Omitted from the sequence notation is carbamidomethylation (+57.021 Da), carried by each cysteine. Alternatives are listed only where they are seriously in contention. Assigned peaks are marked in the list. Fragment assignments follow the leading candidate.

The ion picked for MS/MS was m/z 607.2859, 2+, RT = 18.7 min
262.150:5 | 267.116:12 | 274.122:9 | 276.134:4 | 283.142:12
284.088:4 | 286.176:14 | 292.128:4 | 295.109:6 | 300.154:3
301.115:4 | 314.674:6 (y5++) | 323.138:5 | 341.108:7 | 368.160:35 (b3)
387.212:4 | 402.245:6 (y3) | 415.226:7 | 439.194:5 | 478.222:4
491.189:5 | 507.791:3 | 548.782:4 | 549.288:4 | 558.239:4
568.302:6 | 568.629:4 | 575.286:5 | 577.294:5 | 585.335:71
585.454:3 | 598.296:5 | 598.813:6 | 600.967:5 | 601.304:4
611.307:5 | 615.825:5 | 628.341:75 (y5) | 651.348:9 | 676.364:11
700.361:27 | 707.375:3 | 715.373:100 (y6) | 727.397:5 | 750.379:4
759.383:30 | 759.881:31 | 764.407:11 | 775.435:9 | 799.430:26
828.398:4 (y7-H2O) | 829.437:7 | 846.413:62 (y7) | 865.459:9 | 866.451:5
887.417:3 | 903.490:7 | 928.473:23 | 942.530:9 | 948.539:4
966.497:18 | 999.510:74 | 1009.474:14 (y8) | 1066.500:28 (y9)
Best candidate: FGYMSPEQVR
Assignment confidence: secure
Molecular formula: C54H80N14O16S
Theoretical neutral mass: 1212.5597 Da
Explained intensity: 36%
Bond coverage: 6 of 9
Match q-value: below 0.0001
Precursor neutral mass: 1212.557 Da
Order not fixed by the main ion series: P6-E7, Q8-R10

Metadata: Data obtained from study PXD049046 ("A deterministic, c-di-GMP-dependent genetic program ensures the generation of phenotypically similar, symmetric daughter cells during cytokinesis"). The sample was sourced from Myxococcus xanthus. Cells with biotin 100 µM and cephalexin 35 µg/ml for 4 h; RIPA lysis, streptavidin bead enrichment, on-bead trypsin digest, C18 desalting; nanoLC C18 40 min gradient, Orbitrap Exploris 480, data-dependent acquisition. Sample details: material: cells; treatment: biotin 100 µM and cephalexin 35 µg/ml; time: 4 h; medium: 1% CTT liquid medium; extract: streptavidin enrichment of biotinylated proteins, on-bead tryptic digest. Digestion of the proteins employed trypsin. Fragmentation was carried out by HCD, with Orbitrap Exploris 480 as the instrument.